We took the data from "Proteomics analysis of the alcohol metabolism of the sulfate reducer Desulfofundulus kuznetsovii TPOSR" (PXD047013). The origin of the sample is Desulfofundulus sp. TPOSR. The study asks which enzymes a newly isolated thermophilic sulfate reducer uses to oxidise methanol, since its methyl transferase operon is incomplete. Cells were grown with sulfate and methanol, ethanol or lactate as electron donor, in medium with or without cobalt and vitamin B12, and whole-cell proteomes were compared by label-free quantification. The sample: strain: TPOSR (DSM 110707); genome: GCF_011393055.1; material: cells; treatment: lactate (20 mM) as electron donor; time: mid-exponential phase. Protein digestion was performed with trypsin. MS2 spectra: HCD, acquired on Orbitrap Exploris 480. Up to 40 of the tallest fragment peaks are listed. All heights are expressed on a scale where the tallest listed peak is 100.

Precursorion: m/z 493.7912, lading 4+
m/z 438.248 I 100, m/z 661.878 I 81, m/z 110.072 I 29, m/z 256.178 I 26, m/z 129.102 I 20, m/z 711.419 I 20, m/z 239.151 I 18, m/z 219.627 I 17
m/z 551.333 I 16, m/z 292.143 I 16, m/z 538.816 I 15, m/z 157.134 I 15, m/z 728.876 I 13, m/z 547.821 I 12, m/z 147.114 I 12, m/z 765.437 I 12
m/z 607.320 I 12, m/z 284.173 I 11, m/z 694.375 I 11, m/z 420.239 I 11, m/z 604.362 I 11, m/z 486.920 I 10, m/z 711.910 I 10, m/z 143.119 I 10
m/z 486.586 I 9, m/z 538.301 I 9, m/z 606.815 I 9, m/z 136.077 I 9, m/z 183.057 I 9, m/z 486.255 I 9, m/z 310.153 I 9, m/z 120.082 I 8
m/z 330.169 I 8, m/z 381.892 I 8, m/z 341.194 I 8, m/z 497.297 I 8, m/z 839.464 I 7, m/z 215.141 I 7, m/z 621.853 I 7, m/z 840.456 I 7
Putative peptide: VRPGQKVDITLDVLPGHK
P(correct): 99%
PTMs: none
Formula: C88H150N26O25
Calculated monoisotopic mass: 1971.1265 Da
Bond coverage: 10 of 17
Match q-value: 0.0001
Protein: Biotin-lipoyl like (SAMN02745219_02167, A0A1M6I130)
Measured neutral mass: 1971.136 Da
Order taken from the database: V1-R2, P3-I9
Peak labels:
- Imm-H, 110.072
- y1-H2O, 129.102
- y1, 147.114
- internal IT, 215.141
- y4++, 219.627
- b2-NH3, 239.151
- b2, 256.178
- y2, 284.173
- internal PGH, 292.143
- internal DIT, 330.169
- y3, 341.194
- y4-H2O, 420.239
- y4, 438.248
- b9++, 497.297
- b10-H2O++, 538.816
- b10++, 547.821
- y5, 551.333
- b11++, 604.362
- b12++, 661.878
- b13++, 711.419